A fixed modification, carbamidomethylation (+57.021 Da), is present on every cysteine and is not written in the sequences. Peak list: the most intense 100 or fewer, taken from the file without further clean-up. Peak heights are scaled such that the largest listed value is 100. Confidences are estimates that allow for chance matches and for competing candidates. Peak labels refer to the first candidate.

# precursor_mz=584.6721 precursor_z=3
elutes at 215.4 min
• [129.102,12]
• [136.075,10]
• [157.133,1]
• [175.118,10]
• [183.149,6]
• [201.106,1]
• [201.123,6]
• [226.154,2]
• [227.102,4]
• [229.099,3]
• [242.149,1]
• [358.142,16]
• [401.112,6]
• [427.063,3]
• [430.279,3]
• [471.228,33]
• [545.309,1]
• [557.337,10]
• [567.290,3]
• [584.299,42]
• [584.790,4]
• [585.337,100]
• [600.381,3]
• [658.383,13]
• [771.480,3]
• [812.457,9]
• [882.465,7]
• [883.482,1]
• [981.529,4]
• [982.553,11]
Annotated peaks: 175.118 (y1+), 430.279 (y4+), 545.309 (y5+), 658.383 (y6+), 771.480 (y7+), 882.465 (b8+), 981.529 (b9+)
Top hit: RIESVPEAVILDALAR (prob. 0.90)
Modifications: none
Calculated monoisotopic mass: 1750.9941 Da
Share of listed intensity explained: 12%
Bond coverage: 6 of 15
Observed mass: 1750.994 Da

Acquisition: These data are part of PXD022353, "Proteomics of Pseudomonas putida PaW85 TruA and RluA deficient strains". The sample comes from Pseudomonas putida KT2440. The sample: strain: PaW85 (KT2440 isogenic); material: whole cells; genotype: rluA deletion; medium: M9 glucose + casamino acids; time: mid-log phase. Digestion enzyme: trypsin. Acquisition instrument: LTQ Orbitrap XL.